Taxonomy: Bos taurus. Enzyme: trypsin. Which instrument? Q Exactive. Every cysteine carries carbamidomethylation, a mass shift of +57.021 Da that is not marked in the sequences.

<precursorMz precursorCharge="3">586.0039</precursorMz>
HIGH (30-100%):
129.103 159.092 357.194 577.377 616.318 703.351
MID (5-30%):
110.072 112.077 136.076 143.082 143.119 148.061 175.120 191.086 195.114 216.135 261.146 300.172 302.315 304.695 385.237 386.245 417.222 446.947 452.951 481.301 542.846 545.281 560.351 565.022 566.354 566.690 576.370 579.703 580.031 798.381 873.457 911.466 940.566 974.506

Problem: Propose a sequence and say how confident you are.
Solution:
1) QKWLLLTGISAQQNR (confident)

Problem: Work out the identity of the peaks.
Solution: 159.092 -> W immonium, 175.120 -> y1, 417.222 -> y3, 545.281 -> y4, 616.318 -> y5, 703.351 -> y6, 873.457 -> y8, 940.566 -> b8, 974.506 -> y9

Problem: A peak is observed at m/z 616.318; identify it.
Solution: It is y5 at m/z 616.318: the last 5 residues (AQQNR), charge 1+.